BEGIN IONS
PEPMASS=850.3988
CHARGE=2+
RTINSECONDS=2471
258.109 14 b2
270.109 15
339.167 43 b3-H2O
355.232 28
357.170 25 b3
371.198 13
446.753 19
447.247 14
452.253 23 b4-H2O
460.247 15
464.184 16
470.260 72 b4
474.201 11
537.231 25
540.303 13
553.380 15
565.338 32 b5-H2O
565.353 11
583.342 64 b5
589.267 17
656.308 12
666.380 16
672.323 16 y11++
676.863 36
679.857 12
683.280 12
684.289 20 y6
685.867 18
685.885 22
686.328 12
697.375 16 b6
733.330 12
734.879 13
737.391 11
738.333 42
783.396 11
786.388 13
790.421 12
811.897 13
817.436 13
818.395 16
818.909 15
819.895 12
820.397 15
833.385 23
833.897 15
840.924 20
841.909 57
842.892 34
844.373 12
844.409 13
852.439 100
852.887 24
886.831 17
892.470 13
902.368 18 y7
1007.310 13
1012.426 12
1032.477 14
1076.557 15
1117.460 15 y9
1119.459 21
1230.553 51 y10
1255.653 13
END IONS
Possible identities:
1. EQVILNTW[Dioxidation]YGGEMK [moderate, 65%]
2. another sequence or form [very weak, 35%]
Precursor neutral mass: 1698.783 Da

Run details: The protease here was trypsin. Spectra were acquired on timsTOF Pro.